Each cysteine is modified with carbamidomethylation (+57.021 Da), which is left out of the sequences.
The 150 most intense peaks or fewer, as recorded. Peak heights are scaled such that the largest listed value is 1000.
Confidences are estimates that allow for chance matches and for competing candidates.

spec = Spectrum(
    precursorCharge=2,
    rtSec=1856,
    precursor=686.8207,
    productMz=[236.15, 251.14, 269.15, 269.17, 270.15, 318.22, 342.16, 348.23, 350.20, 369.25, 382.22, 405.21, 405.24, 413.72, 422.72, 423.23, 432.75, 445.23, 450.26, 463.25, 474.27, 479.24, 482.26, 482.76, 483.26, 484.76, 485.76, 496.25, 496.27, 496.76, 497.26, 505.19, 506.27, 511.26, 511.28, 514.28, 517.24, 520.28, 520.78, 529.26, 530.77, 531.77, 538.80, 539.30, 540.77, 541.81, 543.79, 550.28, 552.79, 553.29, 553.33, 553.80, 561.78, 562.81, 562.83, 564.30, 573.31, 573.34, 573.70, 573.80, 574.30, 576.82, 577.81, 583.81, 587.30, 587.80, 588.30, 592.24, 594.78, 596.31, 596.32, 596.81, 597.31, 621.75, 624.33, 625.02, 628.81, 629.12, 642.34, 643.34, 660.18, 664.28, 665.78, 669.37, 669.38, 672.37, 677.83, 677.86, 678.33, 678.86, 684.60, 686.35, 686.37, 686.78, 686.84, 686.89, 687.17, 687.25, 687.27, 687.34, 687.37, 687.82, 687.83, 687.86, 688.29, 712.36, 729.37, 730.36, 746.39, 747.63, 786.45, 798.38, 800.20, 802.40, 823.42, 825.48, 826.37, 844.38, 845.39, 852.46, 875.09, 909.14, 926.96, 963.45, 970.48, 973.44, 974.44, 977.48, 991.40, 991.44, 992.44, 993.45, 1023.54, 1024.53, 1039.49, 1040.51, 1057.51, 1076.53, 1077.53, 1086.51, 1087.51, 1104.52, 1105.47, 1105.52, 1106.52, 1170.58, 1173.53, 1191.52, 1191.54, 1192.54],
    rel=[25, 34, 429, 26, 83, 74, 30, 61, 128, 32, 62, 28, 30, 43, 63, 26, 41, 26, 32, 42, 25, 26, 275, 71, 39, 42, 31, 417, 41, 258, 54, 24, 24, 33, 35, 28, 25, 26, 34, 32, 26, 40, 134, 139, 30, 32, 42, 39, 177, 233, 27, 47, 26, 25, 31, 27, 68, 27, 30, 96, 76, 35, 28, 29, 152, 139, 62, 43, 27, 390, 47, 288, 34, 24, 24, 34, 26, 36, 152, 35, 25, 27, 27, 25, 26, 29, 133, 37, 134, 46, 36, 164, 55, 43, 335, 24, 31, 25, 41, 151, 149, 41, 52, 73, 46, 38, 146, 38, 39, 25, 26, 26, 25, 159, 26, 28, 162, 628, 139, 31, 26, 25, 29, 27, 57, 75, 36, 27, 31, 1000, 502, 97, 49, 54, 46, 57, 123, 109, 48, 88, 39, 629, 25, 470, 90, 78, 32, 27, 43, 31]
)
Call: EGGRELSDFISY
Match confidence: fairly high, 90%
Close rivals: EGGRLESDFISY [very low, 5%]
The order of two neighbouring residues is in doubt.
Modifications: none | Matched intensity: 41% | Bond coverage: 6 of 11 | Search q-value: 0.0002 | Protein match: Protein disulfide-isomerase A3 (PDIA3, P30101) | Taxon: Homo sapiens
Interpreted peaks for the first candidate: {"251.14": "y2-H2O", "269.15": "y2", "496.25": "b9^2+", "552.79": "b10^2+", "596.31": "b11^2+", "624.33": "b6-H2O", "642.34": "b6", "643.34": "b6 M+1", "677.83": "p-H2O^2+", "712.36": "b7-NH3", "729.37": "b7", "730.36": "b7 M+1", "826.37": "b8-H2O or y7-H2O", "844.38": "y7", "845.39": "y7 M+1", "991.44": "b9", "992.44": "b9 M+1", "1076.53": "a10", "1086.51": "b10-H2O", "1104.52": "b10", "1105.47": "b10 M+1", "1173.53": "b11-H2O", "1191.54": "b11", "1192.54": "b11 M+1"}

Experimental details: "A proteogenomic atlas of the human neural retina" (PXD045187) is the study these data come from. The origin of the sample is Homo sapiens. Sample details: material: neural retina; clinical group: healthy (no visual impairment). Protease: chymotrypsin. Data were collected on timsTOF Pro 2. MS2 resolution: low (0.5 m/z tolerance).